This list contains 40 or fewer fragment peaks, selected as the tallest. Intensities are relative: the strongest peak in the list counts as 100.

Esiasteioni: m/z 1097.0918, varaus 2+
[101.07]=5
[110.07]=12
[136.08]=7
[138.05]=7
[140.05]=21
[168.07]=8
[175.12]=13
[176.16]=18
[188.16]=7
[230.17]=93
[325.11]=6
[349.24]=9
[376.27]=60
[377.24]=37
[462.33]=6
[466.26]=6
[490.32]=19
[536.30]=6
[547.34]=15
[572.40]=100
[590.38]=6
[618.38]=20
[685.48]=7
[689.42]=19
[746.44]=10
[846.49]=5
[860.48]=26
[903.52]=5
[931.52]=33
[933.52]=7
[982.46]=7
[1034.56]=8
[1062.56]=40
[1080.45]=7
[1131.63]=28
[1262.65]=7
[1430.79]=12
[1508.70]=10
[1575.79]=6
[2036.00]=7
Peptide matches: unidentified
Observed mass: 2192.169 Da

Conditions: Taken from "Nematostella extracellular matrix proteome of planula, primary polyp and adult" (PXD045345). Source organism: Nematostella vectensis. The sample: material: decellularized mesoglea (extracellular matrix). The digesting enzyme was trypsin. The mass spectrometer used for acquisition was Q Exactive.